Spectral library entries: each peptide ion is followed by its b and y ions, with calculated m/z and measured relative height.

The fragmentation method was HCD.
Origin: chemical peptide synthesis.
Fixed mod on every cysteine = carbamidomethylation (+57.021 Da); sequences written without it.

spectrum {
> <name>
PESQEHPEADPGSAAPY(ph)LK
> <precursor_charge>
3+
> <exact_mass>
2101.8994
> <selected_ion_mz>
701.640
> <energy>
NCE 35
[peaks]
147.113 (6.00) = y1
227.103 (26.00) = b2
260.197 (5.00) = y2
300.643 (4.00) = y4(2+)
314.135 (6.00) = b3
336.162 (1.00) = y5(2+)
354.651 (3.00) = b6(2+)
442.193 (4.00) = b4
467.699 (7.00) = b8(2+)
492.234 (7.00) = y9(2+)
503.227 (10.00) = y3
560.731 (16.00) = b10(2+)
571.236 (9.00) = b5
600.279 (100.00) = y4
637.768 (2.00) = b12(2+)
671.316 (25.00) = y5
698.313 (1.00) = y13(2+)
708.295 (29.00) = b6
716.802 (1.00) = b14(2+)
742.354 (11.00) = y6
829.386 (10.00) = y7
886.407 (13.00) = y8
934.390 (3.00) = b8
938.909 (1.00) = y17(2+)
983.460 (25.00) = y9
1098.487 (1.00) = y10
1120.454 (18.01) = b10
1169.524 (1.00) = y11
1395.619 (3.00) = y13
}

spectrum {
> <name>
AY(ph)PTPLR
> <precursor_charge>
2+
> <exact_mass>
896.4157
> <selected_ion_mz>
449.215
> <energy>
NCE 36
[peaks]
175.119 (26.00) = y1
288.203 (2.00) = y2
292.182 (7.00) = y5(2+)
315.074 (23.00) = b2
385.256 (56.98) = y3
486.303 (18.01) = y4
583.356 (100.00) = y5
826.386 (4.00) = y6
}

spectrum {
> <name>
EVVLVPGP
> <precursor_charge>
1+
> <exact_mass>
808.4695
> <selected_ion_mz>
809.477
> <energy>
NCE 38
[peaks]
116.071 (21.00) = y1
173.092 (25.00) = y2
229.118 (35.01) = b2
270.145 (79.00) = y3
328.187 (100.00) = b3
369.213 (8.00) = y4
441.271 (62.01) = b4
540.339 (5.00) = b5
}

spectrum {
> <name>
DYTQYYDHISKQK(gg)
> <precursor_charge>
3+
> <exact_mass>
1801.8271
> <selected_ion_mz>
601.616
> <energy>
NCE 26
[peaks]
261.156 (4.00) = y1
279.098 (16.00) = b2
380.145 (5.00) = b3
389.214 (2.00) = y2
427.746 (3.00) = y6(2+)
485.259 (2.00) = y7(2+)
517.309 (2.00) = y3
566.791 (8.00) = y8(2+)
604.341 (10.00) = y4
648.323 (36.01) = y9(2+)
671.267 (1.00) = b5
712.352 (24.00) = y10(2+)
717.425 (4.00) = y5
762.876 (100.00) = y11(2+)
854.484 (3.00) = y6
969.511 (2.00) = y7
1132.575 (2.00) = y8
1295.638 (2.00) = y9
}

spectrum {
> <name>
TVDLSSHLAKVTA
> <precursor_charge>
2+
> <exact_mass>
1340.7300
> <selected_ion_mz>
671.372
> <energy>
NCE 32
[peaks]
191.103 (58.84) = y2
201.123 (100.00) = b2
290.171 (5.88) = y3
316.150 (94.14) = b3
413.743 (2.94) = y8(2+)
418.266 (14.71) = y4
429.234 (8.83) = b4
457.259 (5.88) = y9(2+)
489.303 (17.65) = y5
513.801 (11.77) = y10(2+)
526.790 (11.77) = b10(2+)
571.314 (14.71) = y11(2+)
576.325 (32.35) = b11(2+)
602.387 (5.88) = y6
626.848 (17.65) = b12(2+)
739.446 (8.83) = y7
740.357 (11.77) = b7
826.478 (11.77) = y8
853.441 (29.42) = b8
913.510 (20.59) = y9
924.479 (35.30) = b9
1026.594 (5.88) = y10
1052.573 (38.23) = b10
1141.621 (32.35) = y11
1151.642 (5.88) = b11
}

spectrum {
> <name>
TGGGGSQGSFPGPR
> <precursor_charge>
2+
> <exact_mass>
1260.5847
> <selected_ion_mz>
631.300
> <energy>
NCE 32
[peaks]
159.076 (17.00) = b2
175.119 (2.00) = y1
216.098 (14.00) = b3
272.172 (5.00) = y2
273.119 (10.00) = b4
329.193 (12.00) = y3
330.141 (7.00) = b5
417.173 (4.00) = b6
423.217 (3.00) = y8(2+)
426.246 (89.99) = y4
466.733 (1.00) = y9(2+)
523.754 (2.00) = y11(2+)
545.231 (4.00) = b7
552.265 (4.00) = y12(2+)
573.314 (24.00) = y5
580.776 (4.00) = y13(2+)
660.346 (21.00) = y6
689.285 (1.00) = b9
717.368 (100.00) = y7
836.353 (1.00) = b10
845.426 (37.99) = y8
932.458 (24.00) = y9
989.480 (18.01) = y10
1046.501 (12.00) = y11
1103.523 (11.00) = y12
1160.544 (4.00) = y13
}

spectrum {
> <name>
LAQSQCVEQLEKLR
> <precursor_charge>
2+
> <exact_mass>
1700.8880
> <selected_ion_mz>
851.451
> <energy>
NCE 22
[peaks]
175.119 (25.00) = y1
185.128 (5.00) = b2
288.203 (8.00) = y2
313.187 (10.00) = b3
400.219 (6.00) = b4
416.298 (40.99) = y3
528.278 (7.00) = b5
545.341 (25.00) = y4
651.845 (9.00) = y10(2+)
658.425 (7.00) = y5
695.361 (52.00) = y11(2+)
759.391 (100.00) = y12(2+)
786.483 (25.00) = y6
794.909 (39.99) = y13(2+)
915.526 (35.01) = y7
1014.594 (24.00) = y8
1044.478 (9.00) = b9
1174.625 (50.00) = y9
1286.604 (11.00) = b11
1302.683 (10.00) = y10
1389.715 (48.00) = y11
1527.784 (17.00) = b13
}

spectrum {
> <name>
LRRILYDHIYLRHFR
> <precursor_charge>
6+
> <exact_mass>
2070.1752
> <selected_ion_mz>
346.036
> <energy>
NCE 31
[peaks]
161.597 (2.00) = y2(2+)
175.119 (100.00) = y1
213.650 (37.01) = b3(2+)
230.127 (6.00) = y3(2+)
270.192 (29.00) = b2
297.836 (2.00) = y6(3+)
308.177 (10.00) = y4(2+)
322.187 (40.99) = y2
326.734 (13.00) = b5(2+)
364.719 (22.00) = y5(2+)
381.217 (14.00) = y8(3+)
408.266 (5.00) = b6(2+)
419.560 (6.00) = y9(3+)
426.294 (4.00) = b3
446.251 (56.98) = y6(2+)
459.246 (14.00) = y3
465.780 (60.99) = b7(2+)
473.914 (2.00) = y10(3+)
502.793 (27.00) = y7(2+)
534.309 (12.00) = b8(2+)
571.323 (34.01) = y8(2+)
628.836 (7.00) = y9(2+)
672.383 (3.00) = b10(2+)
}

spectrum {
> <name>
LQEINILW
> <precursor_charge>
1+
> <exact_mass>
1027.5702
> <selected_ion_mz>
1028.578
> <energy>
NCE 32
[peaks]
242.150 (56.98) = b2
318.181 (18.99) = y2
371.193 (100.00) = b3
484.277 (30.00) = b4
598.320 (50.98) = b5
711.404 (38.99) = b6
}